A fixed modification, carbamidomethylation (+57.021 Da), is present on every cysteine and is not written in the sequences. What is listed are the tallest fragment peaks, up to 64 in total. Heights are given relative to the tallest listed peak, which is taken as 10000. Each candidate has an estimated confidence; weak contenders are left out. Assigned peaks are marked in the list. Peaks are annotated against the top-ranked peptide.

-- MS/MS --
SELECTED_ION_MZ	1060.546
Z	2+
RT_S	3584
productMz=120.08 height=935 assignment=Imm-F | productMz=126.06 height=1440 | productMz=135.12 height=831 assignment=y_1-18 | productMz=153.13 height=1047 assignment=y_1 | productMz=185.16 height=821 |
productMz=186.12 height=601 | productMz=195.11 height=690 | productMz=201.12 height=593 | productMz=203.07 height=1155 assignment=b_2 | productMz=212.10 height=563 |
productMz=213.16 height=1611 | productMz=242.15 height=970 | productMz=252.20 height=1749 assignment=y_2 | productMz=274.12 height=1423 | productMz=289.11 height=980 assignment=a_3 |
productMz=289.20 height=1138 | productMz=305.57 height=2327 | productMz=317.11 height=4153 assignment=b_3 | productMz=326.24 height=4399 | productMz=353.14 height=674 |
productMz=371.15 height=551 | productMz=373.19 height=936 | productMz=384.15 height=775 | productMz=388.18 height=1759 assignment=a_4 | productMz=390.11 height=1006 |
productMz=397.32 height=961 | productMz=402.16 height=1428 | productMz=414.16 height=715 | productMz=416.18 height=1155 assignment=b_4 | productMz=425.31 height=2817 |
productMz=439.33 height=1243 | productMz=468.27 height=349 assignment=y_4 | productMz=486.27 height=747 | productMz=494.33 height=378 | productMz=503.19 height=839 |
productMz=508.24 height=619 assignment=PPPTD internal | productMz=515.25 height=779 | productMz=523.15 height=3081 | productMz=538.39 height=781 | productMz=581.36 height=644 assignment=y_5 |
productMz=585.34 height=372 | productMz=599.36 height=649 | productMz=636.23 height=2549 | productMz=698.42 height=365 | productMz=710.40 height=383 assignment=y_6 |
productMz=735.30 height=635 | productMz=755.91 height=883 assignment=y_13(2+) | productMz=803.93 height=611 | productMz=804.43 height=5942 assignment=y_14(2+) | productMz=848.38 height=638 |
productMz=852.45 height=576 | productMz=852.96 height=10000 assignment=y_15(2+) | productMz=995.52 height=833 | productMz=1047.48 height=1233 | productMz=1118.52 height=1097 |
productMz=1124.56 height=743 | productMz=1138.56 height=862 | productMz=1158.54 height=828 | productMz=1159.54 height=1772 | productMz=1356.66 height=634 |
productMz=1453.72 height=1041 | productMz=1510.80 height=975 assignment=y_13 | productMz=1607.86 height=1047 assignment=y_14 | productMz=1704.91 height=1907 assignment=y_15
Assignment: SDNVPPPTDLQFVELTDVK[Label:13C(6)] (99%)
Monoisotopic mass: 2119.0780 Da
Matched intensity: 42%
Source protein: Fibronectin (Fn1, P11276)
Residues: 903-921
Order not shown by the fragments: S1-D2, P7-V13, T16-D17

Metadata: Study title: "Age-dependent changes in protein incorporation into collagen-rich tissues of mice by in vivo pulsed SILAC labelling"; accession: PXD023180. The biological material was derived from Mus musculus. Conditions of this sample: treatment: pulsed SILAC heavy lysine diet. Enzyme: trypsin. These are HCD spectra.